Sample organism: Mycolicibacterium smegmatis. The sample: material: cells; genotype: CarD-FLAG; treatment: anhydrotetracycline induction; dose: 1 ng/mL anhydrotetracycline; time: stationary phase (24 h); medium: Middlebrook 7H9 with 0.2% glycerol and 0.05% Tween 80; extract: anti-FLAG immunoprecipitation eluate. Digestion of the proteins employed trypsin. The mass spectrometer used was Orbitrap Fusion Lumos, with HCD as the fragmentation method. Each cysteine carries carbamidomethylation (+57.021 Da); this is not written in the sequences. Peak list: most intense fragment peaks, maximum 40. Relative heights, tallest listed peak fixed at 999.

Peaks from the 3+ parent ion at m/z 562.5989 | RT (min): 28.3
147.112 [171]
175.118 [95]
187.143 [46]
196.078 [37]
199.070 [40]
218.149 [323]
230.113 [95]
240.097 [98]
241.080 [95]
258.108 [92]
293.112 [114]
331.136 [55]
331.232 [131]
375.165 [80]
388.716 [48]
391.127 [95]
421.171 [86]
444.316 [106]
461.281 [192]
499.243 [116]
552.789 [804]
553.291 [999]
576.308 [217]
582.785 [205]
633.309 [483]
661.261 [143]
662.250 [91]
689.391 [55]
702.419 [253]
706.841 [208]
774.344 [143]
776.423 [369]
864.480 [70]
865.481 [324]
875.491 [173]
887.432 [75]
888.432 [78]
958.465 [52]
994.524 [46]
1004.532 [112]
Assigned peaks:
y1 175.12
y7^2 388.72
internal-TCE 391.13
b4 421.17
y4 461.28
y5 576.31
y10^2 582.79
y11^2 633.31
y6 689.39
y12^2 706.84
y7 776.42
y8 875.49
y9 1004.53
Assignment: GDTFTCEVSIDGTKR
Confidence: very high, 99%
Alternative assignments: none found
Mods: only the fixed ones; Mass error: +1.3 ppm; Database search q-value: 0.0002; Precursor neutral mass: 1684.775 Da; Residues the ladder does not order: G1-T3, G12-K14